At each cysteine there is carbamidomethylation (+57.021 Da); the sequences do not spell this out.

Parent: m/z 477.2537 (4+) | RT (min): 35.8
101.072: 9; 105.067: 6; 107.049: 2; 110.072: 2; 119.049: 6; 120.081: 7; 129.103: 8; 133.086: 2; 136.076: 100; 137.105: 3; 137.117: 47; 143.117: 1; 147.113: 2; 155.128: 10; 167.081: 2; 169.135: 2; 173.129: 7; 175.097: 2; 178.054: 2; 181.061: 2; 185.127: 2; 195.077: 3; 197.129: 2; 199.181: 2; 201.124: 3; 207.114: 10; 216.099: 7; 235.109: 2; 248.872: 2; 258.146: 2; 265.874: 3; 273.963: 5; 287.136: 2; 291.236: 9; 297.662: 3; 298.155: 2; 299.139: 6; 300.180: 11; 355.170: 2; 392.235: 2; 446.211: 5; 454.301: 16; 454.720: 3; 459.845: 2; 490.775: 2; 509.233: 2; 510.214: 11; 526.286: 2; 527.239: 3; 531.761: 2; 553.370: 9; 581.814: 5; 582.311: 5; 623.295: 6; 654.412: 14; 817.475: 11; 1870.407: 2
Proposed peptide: QM[Oxidation]K[Label:13C(6)15N(2)]DISQAYYTVYK[Label:13C(6)15N(2)]K[Label:13C(6)15N(2)] (high)
Calculated monoisotopic mass: 1904.9768 Da
Matched intensity: 77%
Cleavages seen: 9 of 14
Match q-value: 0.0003
Precursor neutral mass: 1904.986 Da
Order not shown by the fragments: Q1-D4, I5-Q7
Peak labels: a1 = 101.072 | imm(Y) = 136.076 | y1-H2O = 137.117 | y1 = 155.128 | internal IS-CO = 173.129 | y4(3+) = 185.127 | internal IS = 201.124 | internal AY-CO = 207.114 | internal SQ = 216.099 | internal AY = 235.109 | internal SQA = 287.136 | y2 = 291.236 | internal YK[Label:13C(6)15N(2)] = 300.180 | b6-H2O(2+) = 355.170 | y3 = 454.301 | b8-H2O(2+) = 454.720 | y7(2+) = 490.775 | b4-H2O = 509.233 | b4-NH3 = 510.214 | y8(2+) = 526.286 | b4 = 527.239 | y4 = 553.370 | y9-NH3(2+) = 581.814 | y9-NH3(2+) M+1 = 582.311 | b5-NH3 = 623.295 | y5 = 654.412 | y6 = 817.475

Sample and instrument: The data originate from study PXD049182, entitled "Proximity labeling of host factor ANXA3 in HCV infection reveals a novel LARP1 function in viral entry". Recorded for this sample: organism: Homo sapiens; hepatitis C virus; strain: Huh7.5; material: cell lysate streptavidin pull-down; extract: biotinylated proteins, streptavidin enrichment, in-gel trypsin digest. Proteins were cut into peptides with trypsin. Instrument: Q Exactive, HCD.